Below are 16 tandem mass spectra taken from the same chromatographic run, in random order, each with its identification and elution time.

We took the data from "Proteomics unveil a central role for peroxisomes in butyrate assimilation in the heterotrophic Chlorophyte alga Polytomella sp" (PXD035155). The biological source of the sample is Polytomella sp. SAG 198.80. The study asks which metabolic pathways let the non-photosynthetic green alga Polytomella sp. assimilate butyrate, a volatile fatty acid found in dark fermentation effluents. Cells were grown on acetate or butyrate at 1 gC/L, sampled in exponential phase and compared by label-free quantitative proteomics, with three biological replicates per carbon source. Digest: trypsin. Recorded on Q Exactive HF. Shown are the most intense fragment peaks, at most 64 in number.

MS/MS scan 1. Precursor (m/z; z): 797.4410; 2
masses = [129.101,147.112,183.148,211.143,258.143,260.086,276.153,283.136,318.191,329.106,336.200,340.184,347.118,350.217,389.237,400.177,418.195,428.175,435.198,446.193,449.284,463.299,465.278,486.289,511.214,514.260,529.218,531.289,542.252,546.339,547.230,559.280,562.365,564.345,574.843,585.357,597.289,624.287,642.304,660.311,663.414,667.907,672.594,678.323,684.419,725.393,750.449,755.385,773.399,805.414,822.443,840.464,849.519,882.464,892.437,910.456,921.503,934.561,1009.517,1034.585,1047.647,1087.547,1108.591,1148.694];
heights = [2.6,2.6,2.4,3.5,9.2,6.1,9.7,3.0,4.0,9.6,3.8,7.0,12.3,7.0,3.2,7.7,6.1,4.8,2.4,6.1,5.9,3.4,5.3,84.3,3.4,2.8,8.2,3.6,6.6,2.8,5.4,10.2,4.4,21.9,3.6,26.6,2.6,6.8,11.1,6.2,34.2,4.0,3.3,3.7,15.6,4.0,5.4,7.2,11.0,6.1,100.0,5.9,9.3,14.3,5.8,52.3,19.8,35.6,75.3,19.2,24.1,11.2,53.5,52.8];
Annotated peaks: 129.10 is y1-H2O, 147.11 is y1, 183.15 is internal-PL-CO, 211.14 is internal-PL, 258.14 is y2-H2O, 260.09 is b3, 276.15 is y2, 329.11 is b4-H2O, 336.20 is internal-HVV, 340.18 is internal-PLE, 347.12 is b4, 350.22 is internal-LHV, 389.24 is y3, 428.18 is b5-H2O, 449.28 is internal-LHVV, 463.30 is internal-LLHV, 465.28 is internal-TLLH, 486.29 is y4, 529.22 is b6-H2O, 547.23 is b6, 585.36 is y5, 642.30 is b7-H2O, 660.31 is b7, 667.91 is y12^2+, 684.42 is y6, 755.39 is b8-H2O, 773.40 is b8, 882.46 is a9, 892.44 is b9-H2O, 910.46 is b9, 934.56 is y8, 1009.52 is b10, 1047.65 is y9, 1108.59 is b11, 1148.69 is y10
Peptide: SGDSVTLLHVVPLEK, 0.99
RT: 34.4 min

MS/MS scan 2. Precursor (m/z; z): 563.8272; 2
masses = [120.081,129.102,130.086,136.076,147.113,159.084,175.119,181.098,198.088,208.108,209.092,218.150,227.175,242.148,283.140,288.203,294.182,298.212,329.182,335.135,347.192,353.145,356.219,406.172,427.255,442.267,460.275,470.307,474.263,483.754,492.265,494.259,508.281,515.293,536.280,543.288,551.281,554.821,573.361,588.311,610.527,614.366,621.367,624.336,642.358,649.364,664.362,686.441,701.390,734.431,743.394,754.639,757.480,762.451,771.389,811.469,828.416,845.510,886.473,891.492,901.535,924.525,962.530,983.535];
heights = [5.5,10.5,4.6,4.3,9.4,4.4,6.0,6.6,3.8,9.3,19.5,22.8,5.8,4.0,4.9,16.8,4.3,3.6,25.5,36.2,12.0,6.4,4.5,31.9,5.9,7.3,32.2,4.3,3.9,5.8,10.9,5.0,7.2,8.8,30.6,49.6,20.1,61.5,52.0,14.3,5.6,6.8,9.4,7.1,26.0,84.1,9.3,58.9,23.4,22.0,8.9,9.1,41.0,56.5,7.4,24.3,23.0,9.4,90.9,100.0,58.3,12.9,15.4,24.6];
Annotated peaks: 129.10 is y1-H2O, 130.09 is y1-NH3, 147.11 is y1, 208.11 is b2-H2O, 209.09 is b2-NH3, 218.15 is y2, 227.18 is internal-LL, 283.14 is b3, 298.21 is internal-ALL, 329.18 is y3-H2O, 347.19 is y3, 353.15 is b4-NH3, 356.22 is internal-LLE, 427.26 is internal-LLEA, 442.27 is y4-H2O, 460.28 is y4, 536.28 is b6-H2O, 554.82 is p-H2O^2+, 573.36 is y5, 649.36 is b7-H2O, 686.44 is y6, 757.48 is y7, 762.45 is b8-H2O, 891.49 is b9-H2O, 901.54 is y9, 962.53 is b10-H2O
Peptide: QPGSALLLEAK, 0.99
RT: 23.9 min

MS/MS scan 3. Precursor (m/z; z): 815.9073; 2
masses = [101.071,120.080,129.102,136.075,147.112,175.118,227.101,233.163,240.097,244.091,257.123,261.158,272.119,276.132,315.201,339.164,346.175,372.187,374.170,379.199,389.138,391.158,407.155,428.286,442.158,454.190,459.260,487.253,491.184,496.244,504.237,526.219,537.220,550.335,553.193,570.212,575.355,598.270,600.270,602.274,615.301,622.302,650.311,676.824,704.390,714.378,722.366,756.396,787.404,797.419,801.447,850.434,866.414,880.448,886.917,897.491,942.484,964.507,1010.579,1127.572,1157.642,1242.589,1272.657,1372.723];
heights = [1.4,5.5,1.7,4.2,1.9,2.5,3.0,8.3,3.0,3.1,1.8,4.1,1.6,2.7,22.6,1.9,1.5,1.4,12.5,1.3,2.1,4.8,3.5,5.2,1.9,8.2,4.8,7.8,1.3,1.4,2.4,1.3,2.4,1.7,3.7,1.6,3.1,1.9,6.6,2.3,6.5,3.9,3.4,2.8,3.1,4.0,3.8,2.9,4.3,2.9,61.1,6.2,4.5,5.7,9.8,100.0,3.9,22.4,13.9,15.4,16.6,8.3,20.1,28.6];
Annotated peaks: 101.07 is Imm-Q, 120.08 is Imm-F, 129.10 is y1-H2O, 136.08 is Imm-Y, 147.11 is y1, 233.16 is a2, 261.16 is b2, 315.20 is y3, 372.19 is b3-NH3, 374.17 is internal-PEF, 391.16 is internal-FQD, 407.16 is internal-QDY, 428.29 is y4, 442.16 is internal-DYY, 487.25 is internal-PEFL, 504.24 is b4, 570.21 is internal-QDYY, 575.36 is y5, 676.82 is y11-H2O^2+, 704.39 is y6, 801.45 is y7, 964.51 is y8, 1127.57 is y9, 1242.59 is y10
Peptide: LFQDYYPEFLPAK, 0.99
RT: 46.2 min

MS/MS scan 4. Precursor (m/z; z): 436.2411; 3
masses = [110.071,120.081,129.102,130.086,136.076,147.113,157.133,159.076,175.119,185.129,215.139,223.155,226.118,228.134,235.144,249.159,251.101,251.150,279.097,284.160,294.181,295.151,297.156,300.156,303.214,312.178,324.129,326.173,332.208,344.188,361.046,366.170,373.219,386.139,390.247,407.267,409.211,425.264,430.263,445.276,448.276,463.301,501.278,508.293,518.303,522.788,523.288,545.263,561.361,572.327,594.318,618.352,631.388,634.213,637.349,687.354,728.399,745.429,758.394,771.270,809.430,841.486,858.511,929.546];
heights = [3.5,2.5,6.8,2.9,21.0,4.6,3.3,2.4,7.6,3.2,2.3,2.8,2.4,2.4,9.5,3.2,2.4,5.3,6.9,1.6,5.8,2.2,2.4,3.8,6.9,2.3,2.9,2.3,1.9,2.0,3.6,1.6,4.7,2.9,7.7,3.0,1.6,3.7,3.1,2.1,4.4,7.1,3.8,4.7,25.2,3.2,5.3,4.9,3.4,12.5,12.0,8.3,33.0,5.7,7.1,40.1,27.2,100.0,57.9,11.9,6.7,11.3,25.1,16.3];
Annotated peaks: 136.08 is Imm-Y, 157.13 is internal-AL-CO, 175.12 is y1, 185.13 is internal-AL, 228.13 is internal-LN, 235.14 is a2, 251.10 is internal-YD-CO, 279.10 is internal-YD, 300.16 is internal-DAL, 303.21 is y2, 373.22 is y6^2+, 390.25 is y3, 501.28 is y4-NH3, 518.30 is y4, 522.79 is y9^2+, 631.39 is y5, 728.40 is y6-NH3, 745.43 is y6, 841.49 is y7-NH3, 858.51 is y7, 929.55 is y8
Peptide: VYDALNLQSKR, 0.99
RT: 15.4 min

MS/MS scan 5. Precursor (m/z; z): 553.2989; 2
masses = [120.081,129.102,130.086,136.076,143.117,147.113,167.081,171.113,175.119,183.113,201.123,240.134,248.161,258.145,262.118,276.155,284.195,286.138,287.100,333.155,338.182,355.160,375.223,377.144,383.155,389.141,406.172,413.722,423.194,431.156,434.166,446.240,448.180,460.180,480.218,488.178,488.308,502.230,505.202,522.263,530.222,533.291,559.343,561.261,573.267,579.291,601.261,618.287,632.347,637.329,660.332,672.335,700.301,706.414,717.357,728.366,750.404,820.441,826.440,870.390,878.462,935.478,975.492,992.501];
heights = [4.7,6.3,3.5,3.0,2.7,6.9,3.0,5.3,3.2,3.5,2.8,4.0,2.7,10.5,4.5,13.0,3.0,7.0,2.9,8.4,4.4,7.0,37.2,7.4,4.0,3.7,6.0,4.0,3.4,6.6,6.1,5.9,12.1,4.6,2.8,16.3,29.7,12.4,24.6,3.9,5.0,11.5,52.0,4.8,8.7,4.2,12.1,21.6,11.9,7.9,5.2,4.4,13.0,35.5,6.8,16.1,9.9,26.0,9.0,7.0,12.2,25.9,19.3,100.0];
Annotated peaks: 120.08 is Imm-F, 129.10 is y1-H2O, 130.09 is y1-NH3, 143.12 is a2, 147.11 is y1, 171.11 is b2, 258.15 is a3, 262.12 is internal-NF, 276.16 is y2, 284.20 is internal-AIV, 286.14 is b3, 287.10 is internal-GDN, 333.16 is internal-NFA, 375.22 is y3, 377.14 is internal-DNF, 383.16 is b4-NH3, 434.17 is internal-GDNF, 446.24 is internal-NFAI, 448.18 is internal-DNFA, 488.31 is y4, 530.22 is b5-NH3, 559.34 is y5, 601.26 is b6-NH3, 618.29 is b6, 706.41 is y6, 935.48 is y8, 992.50 is y9
Peptide: LGDNFAIVEK, 0.99
RT: 24.6 min

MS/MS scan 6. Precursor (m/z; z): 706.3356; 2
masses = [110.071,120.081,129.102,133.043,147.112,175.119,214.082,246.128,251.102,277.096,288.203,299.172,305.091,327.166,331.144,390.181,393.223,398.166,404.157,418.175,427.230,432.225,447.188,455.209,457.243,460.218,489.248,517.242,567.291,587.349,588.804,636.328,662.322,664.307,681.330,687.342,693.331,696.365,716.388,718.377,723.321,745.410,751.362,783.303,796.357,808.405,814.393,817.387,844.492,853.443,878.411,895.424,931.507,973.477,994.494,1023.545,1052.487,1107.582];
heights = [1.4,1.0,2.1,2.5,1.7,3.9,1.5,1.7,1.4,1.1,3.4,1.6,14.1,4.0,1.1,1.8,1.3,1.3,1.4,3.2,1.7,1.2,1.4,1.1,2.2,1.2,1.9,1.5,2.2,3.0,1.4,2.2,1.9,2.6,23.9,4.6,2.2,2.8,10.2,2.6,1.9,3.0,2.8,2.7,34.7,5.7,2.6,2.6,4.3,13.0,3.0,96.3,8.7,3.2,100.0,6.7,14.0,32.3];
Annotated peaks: 120.08 is Imm-F, 133.04 is Imm-C(cam), 175.12 is y1, 277.10 is a3, 305.09 is b3, 331.14 is internal-GC[Carbamidomethyl]I, 390.18 is a4, 393.22 is y3, 418.18 is b4, 489.25 is a5, 517.24 is b5, 567.29 is y5, 664.31 is y6-NH3, 681.33 is y6, 796.36 is y7, 895.42 is y8, 994.49 is y9, 1107.58 is y10
Peptide: SGC[Carbamidomethyl]IVVDNSSAFR, 0.99
RT: 20.5 min

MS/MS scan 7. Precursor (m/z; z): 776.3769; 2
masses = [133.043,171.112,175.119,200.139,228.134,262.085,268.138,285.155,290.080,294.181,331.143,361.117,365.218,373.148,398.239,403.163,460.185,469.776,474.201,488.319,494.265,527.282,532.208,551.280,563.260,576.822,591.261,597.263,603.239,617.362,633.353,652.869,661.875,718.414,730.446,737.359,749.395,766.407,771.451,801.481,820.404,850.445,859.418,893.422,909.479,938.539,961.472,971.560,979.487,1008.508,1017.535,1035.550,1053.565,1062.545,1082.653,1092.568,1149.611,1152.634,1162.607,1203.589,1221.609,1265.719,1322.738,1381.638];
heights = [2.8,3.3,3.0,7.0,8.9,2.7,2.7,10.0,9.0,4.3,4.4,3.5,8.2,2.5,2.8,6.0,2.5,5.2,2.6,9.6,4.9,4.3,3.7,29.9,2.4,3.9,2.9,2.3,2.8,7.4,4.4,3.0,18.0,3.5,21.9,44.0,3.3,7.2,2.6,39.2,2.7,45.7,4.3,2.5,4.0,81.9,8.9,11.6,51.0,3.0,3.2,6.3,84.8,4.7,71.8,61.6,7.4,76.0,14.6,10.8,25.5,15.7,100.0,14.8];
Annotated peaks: 133.04 is Imm-C(cam), 171.11 is b2, 294.18 is y2, 331.14 is b3, 361.12 is internal-AC[Carbamidomethyl]E, 365.22 is y3, 373.15 is internal-WGE, 403.16 is internal-C[Carbamidomethyl]EL, 460.19 is b4, 474.20 is internal-AC[Carbamidomethyl]EL, 494.27 is y4, 532.21 is internal-C[Carbamidomethyl]ELE, 551.28 is y5, 737.36 is y6, 850.45 is y7, 961.47 is y8-H2O, 979.49 is y8, 1092.57 is y9, 1221.61 is y10, 1381.64 is y11
Peptide: VAC[Carbamidomethyl]ELELWGEAFK, 0.99
RT: 49.5 min

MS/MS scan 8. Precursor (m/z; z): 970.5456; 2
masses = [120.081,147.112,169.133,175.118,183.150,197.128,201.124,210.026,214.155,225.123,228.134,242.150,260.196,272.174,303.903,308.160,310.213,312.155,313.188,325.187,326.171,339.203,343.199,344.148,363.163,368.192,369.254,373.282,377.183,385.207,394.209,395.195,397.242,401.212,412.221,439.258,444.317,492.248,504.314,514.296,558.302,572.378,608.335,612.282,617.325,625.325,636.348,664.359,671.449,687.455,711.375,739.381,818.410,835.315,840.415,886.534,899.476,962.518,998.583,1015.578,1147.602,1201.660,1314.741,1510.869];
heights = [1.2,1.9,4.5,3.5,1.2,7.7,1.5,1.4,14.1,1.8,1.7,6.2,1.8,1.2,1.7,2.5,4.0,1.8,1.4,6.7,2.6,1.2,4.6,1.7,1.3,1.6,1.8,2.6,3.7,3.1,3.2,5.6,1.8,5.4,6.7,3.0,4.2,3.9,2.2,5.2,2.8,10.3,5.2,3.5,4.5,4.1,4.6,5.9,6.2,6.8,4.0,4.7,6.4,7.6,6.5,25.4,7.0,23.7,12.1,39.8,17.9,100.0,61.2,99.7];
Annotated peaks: 147.11 is y1, 169.13 is internal-PV-CO, 197.13 is internal-PV, 201.12 is internal-TV, 214.16 is a2, 225.12 is b2-NH3, 228.13 is internal-VQ, 242.15 is b2, 260.20 is y2, 310.21 is internal-PVL, 313.19 is internal-QAL, 325.19 is b3-H2O, 326.17 is b3-NH3, 343.20 is b3, 373.28 is y3, 385.21 is internal-TSPV, 397.24 is internal-SPVL, 412.22 is b4-H2O, 444.32 is y4, 572.38 is y5, 608.34 is b6-H2O, 671.45 is y6, 739.38 is internal-PVLWEN, 886.53 is y8, 1015.58 is y9, 1201.66 is y10, 1314.74 is y11, 1510.87 is y13
Peptide: QITSPVLWENTVQALLK, 0.99
RT: 62.9 min

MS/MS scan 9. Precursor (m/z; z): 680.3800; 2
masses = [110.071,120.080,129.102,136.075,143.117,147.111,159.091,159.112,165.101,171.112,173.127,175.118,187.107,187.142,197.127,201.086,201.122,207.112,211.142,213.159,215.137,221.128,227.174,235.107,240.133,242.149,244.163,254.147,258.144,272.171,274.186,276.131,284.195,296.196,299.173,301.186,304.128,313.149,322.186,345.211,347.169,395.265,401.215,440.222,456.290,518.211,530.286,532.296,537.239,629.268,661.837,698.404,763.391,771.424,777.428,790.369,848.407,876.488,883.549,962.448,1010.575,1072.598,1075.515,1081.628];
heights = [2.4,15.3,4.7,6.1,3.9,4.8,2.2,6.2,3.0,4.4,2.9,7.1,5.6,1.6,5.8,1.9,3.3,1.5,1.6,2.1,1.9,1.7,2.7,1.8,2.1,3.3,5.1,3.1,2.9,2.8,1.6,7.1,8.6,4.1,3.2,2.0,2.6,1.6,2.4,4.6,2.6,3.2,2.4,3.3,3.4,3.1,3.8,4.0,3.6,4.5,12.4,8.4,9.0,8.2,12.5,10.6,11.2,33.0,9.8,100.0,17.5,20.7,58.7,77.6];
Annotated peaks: 120.08 is Imm-F, 129.10 is y1-H2O, 147.11 is y1, 159.09 is Imm-W, 159.11 is a2, 187.11 is b2, 244.16 is y2, 345.21 is y3, 777.43 is y6, 876.49 is y7, 1072.60 is y9
Peptide: SVTPVVVFWTPK, 0.98
RT: 46.6 min

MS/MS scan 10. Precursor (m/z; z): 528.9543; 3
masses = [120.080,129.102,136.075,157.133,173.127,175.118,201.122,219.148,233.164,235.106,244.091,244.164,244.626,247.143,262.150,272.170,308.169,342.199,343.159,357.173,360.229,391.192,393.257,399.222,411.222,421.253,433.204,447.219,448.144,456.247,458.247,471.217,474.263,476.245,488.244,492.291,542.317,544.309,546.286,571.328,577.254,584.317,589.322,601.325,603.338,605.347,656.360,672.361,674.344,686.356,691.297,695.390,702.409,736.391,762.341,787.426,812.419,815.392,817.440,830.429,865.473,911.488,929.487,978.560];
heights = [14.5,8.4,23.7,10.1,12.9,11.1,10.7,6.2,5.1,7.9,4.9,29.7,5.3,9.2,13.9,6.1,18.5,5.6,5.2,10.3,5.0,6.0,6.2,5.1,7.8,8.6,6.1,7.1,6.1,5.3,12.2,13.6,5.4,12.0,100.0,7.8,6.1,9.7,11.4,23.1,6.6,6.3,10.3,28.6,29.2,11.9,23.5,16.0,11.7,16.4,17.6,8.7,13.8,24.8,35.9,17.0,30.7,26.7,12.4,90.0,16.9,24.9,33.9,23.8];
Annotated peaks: 173.13 is a2, 175.12 is y1, 201.12 is b2, 244.09 is internal-DQ, 244.63 is y4^2+, 262.15 is y2, 342.20 is internal-LID, 343.16 is internal-DQV, 357.17 is internal-IDQ, 391.19 is y3, 411.22 is b4-H2O, 456.25 is y9-H2O^2+, 471.22 is y4-NH3, 488.24 is y4, 601.33 is y5, 656.36 is b6, 672.36 is y6, 812.42 is y8-H2O, 830.43 is y8, 911.49 is y9-H2O
Peptide: SLIDQVVGTALPESR, 0.99
RT: 45.9 min

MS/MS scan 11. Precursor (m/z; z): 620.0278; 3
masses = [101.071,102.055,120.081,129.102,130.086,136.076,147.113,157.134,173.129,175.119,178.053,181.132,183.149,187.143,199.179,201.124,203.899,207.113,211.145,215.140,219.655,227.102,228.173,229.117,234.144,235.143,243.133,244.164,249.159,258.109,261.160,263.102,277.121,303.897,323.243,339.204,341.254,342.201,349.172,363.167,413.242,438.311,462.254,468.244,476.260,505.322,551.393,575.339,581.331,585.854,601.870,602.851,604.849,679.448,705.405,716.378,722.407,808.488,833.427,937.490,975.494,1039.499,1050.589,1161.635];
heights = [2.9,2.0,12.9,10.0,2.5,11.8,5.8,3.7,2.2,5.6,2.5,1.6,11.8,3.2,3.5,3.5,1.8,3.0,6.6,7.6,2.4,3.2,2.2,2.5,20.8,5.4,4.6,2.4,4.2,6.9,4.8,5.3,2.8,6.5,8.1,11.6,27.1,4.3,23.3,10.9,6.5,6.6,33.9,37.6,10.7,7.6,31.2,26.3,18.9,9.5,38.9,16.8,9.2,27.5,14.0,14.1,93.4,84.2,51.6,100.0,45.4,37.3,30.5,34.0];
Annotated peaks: 101.07 is Imm-Q, 102.06 is Imm-E, 120.08 is Imm-F, 129.10 is y1-H2O, 130.09 is y1-NH3, 147.11 is y1, 173.13 is internal-LS-CO, 201.12 is internal-LS, 211.15 is b4-NH3^2+, 215.14 is internal-EL-CO, 219.66 is b4^2+, 229.12 is internal-LD, 234.14 is y2, 243.13 is internal-EL, 258.11 is internal-QE, 261.16 is internal-FL, 323.24 is b3-H2O, 339.20 is internal-PIQ, 341.25 is b3, 342.20 is internal-LLD, 349.17 is y3, 363.17 is internal-SQF, 438.31 is b4, 462.25 is y4, 468.24 is internal-PIQE, 551.39 is b5, 575.34 is y5, 581.33 is internal-PIQEL, 679.45 is b6, 722.41 is y6, 808.49 is b7, 833.43 is y7-NH3, 937.49 is y8, 1050.59 is y9
Peptide: KIVPIQELSQFLLDSK, 0.99
RT: 55.9 min

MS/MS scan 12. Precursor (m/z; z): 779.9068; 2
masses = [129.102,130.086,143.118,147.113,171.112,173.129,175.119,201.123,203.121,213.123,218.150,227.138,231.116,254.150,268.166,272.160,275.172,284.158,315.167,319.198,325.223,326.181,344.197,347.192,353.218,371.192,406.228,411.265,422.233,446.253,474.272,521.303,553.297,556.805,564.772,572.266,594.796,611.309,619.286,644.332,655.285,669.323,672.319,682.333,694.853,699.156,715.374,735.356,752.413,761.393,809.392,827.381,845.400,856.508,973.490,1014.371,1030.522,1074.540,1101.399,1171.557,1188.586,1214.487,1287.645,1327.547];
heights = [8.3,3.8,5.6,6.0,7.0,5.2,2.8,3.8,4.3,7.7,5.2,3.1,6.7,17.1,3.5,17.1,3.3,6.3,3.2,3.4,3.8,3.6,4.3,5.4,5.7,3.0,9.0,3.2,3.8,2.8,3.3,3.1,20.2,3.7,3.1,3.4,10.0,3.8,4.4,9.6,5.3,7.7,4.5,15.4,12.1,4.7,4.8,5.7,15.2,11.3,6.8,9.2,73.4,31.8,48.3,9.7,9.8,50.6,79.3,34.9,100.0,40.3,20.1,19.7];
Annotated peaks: 129.10 is y1-H2O, 130.09 is y1-NH3, 143.12 is a2, 147.11 is y1, 171.11 is b2, 201.12 is y2-NH3, 218.15 is y2, 254.15 is b3-H2O, 272.16 is b3, 315.17 is internal-TVN, 319.20 is y3, 353.22 is b4-H2O, 406.23 is y4, 553.30 is y5, 594.80 is y10^2+, 644.33 is y11^2+, 682.33 is y6, 694.85 is y12^2+, 827.38 is y7-H2O, 845.40 is y7, 973.49 is y8, 1074.54 is y9, 1171.56 is y10-NH3, 1188.59 is y10, 1287.65 is y11
Peptide: GLTVNTKYEFSTAK, 0.99
RT: 18.8 min

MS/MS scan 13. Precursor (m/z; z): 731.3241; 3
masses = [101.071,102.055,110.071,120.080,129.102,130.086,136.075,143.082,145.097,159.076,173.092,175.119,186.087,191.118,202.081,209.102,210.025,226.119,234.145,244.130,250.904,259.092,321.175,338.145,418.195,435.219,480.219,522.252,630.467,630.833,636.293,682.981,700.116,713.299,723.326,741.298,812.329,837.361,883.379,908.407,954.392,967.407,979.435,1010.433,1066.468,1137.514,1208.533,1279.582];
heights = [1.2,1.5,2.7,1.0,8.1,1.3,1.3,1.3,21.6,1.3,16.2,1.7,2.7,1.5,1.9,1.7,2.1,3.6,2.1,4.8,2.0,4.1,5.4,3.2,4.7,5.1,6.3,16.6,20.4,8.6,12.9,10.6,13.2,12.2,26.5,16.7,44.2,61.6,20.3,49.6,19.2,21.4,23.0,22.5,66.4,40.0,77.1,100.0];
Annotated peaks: 102.06 is Imm-E, 110.07 is Imm-H, 129.10 is y1-H2O, 130.09 is y1-NH3, 143.08 is internal-AA, 145.10 is a2, 159.08 is internal-AS, 173.09 is b2, 186.09 is internal-AN, 202.08 is internal-NS, 209.10 is internal-AH, 226.12 is b3-H2O, 234.15 is y2, 244.13 is b3, 321.18 is y3, 338.15 is internal-EAH, 418.20 is y4-NH3, 435.22 is y4, 522.25 is y5, 636.29 is y6, 723.33 is y7, 837.36 is y8, 908.41 is y9, 967.41 is b10-NH3, 979.44 is y10, 1010.43 is y21^2+, 1066.47 is y11, 1137.51 is y12, 1208.53 is y13, 1279.58 is y14
Peptide: TAANSMEAHAAASAANSNSNSSK, 0.99
RT: 10.9 min

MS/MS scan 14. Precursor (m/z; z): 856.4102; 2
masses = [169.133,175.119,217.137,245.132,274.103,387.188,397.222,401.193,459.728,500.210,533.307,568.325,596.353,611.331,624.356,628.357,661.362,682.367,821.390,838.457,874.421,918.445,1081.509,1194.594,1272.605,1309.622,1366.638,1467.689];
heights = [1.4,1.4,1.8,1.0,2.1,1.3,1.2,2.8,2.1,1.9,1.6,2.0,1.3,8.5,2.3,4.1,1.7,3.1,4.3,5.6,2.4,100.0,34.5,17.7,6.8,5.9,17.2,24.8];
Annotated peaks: 175.12 is y1, 217.14 is a2, 245.13 is b2, 274.10 is internal-TGD, 387.19 is internal-TGDL, 459.73 is y8^2+, 533.31 is y5, 661.36 is y6, 821.39 is y7, 918.45 is y8, 1081.51 is y9, 1194.59 is y10, 1309.62 is y11, 1366.64 is y12, 1467.69 is y13
Peptide: LMTGDLYPC[Carbamidomethyl]QGTVTR, 0.99
RT: 25.3 min

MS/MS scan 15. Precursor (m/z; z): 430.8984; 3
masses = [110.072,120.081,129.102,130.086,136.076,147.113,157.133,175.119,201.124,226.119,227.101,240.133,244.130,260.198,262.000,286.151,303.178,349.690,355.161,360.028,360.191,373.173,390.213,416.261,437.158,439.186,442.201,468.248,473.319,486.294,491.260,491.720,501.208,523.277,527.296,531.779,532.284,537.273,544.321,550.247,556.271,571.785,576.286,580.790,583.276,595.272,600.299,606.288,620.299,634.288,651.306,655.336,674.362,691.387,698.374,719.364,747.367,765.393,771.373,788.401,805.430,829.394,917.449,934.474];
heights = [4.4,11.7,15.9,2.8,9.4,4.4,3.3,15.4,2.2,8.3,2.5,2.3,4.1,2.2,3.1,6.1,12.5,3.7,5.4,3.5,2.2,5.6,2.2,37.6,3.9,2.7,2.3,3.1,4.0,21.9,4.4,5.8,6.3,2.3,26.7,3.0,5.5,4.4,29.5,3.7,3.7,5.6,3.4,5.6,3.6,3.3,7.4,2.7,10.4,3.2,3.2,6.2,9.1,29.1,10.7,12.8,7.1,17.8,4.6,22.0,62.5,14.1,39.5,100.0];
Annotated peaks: 120.08 is Imm-F, 175.12 is y1, 201.12 is a2, 244.13 is internal-DK, 286.15 is y2-NH3, 303.18 is y2, 355.16 is internal-DKE-H2O, 373.17 is internal-DKE, 416.26 is y3, 468.25 is b4-H2O, 523.28 is y8-NH3^2+, 527.30 is y4-NH3, 544.32 is y4, 580.79 is y9-NH3^2+, 583.28 is b5-NH3, 600.30 is b5, 674.36 is y5-NH3, 691.39 is y5, 747.37 is b6, 788.40 is y6-NH3, 805.43 is y6, 917.45 is y7-NH3, 934.47 is y7
Peptide: IDKENFQIQR, 0.99
RT: 13.1 min

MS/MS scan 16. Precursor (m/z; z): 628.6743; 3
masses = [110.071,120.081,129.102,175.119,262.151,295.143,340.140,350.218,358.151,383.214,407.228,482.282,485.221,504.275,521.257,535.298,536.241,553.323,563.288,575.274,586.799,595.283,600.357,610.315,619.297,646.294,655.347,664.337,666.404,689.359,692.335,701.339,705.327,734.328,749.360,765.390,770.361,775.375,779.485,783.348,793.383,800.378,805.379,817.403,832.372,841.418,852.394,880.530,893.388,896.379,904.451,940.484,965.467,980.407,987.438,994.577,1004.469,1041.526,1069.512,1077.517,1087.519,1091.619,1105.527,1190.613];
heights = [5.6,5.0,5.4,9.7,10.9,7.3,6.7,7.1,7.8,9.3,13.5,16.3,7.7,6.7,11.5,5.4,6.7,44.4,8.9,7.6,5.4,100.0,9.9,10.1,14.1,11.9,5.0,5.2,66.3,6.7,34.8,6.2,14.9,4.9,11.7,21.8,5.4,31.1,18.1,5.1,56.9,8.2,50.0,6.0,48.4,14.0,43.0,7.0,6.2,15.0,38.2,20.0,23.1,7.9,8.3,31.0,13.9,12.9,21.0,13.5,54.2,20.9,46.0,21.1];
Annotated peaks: 110.07 is Imm-H, 175.12 is y1, 383.21 is y3, 482.28 is y4, 535.30 is a5, 553.32 is y5, 563.29 is b5, 664.34 is a6, 666.40 is y6, 692.34 is b6, 765.39 is a7, 775.38 is b7-H2O, 779.49 is y7, 793.38 is b7, 880.53 is y8, 994.58 is y10, 1004.47 is b10, 1087.52 is b11-H2O, 1091.62 is y11, 1105.53 is b11
Peptide: SRGVYETPGGTILAVAHR, 0.99
RT: 22.4 min